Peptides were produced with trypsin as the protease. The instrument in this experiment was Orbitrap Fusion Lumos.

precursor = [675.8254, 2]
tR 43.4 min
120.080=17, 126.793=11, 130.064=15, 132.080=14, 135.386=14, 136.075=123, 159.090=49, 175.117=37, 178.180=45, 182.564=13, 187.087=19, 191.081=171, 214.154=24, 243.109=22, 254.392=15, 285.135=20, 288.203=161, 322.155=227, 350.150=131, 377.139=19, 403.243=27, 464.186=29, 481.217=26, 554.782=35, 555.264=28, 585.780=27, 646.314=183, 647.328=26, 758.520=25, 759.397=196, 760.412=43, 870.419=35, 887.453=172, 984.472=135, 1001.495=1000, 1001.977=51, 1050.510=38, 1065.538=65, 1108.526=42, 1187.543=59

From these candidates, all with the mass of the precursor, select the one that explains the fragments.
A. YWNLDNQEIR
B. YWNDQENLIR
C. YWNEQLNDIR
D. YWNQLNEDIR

YWNQLNEDIR (D). Matched b and y ions by option: 6 for A, 6 for B, 6 for C and 8 for D.

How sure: high
Peaks accounted for:
imm. Y 136.075
imm. W 159.090
y1 175.117
internal NQ 243.109
y2 288.203
a2 322.155
b2 350.150
b3 464.186
y9-17^2+ 585.780
y5 646.314
y6 759.397
y7-17 870.419
y7 887.453
y8-17 984.472
y8 1001.495